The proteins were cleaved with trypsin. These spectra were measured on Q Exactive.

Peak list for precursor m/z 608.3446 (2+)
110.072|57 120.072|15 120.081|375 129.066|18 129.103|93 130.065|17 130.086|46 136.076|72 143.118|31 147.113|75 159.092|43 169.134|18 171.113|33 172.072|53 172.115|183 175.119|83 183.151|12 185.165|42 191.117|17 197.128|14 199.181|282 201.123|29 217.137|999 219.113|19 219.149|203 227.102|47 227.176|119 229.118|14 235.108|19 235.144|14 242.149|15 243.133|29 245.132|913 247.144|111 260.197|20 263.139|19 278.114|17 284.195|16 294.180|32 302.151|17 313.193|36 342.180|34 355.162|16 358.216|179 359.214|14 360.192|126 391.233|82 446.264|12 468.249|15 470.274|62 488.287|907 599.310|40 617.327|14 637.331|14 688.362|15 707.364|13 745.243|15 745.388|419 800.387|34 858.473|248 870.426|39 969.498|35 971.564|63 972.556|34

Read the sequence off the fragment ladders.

Taking the precursor at m/z 608.3446 with its charge of 2+, we get a neutral mass of 1214.675 Da.

y ladder from the C-terminus, baseline water + proton = 19.018:
y1 147.113: +128.095 = K
y2 294.180: +147.067 = F
y3 391.233: +97.053 = P
y4 488.287: +97.054 = P
y5 617.327: +129.040 = E
y6 688.362: +71.035 = A
y7 745.388: +57.026 = G
y8 858.473: +113.085 = L/I
y9 971.564: +113.091 = L/I
Last y -> MH+ (whole peptide): 244.12 = a gap consistent with F + P, or L/I + M

Take a proton (1.007) as the start and read the b series from the N-terminus:
b2 245.132: +244.125 = a gap consistent with F + P, or L/I + M
b3 358.216: +113.084 = L/I

Putting the steps together: <244.125>LLGAEPPFK. This is not a full sequence. Leu and Ile weigh the same, so both are written L.

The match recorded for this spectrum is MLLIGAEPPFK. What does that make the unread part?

- ML: calculated 244.125, observed 244.125
Calculated mass 1214.673 Da; observed 1214.675 Da.

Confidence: almost certain, 99%
Assigned peaks: 120.081 is immonium F; 129.066 is internal-GA; 129.103 is y1-H2O; 130.086 is y1-NH3; 143.118 is internal-IG-CO; 147.113 is y1; 171.113 is internal-IG; 199.181 is internal-LL-CO; 217.137 is a2; 227.102 is internal-EP; 227.176 is internal-LL; 242.149 is internal-IGA; 245.132 is b2; 284.195 is internal-LIG; 294.180 is y2; 342.180 is internal-PPF; 355.162 is internal-GAEP; 358.216 is b3; 391.233 is y3; 470.274 is y4-H2O; 488.287 is y4; 617.327 is y5; 688.362 is y6; 745.388 is y7; 858.473 is y8; 971.564 is y9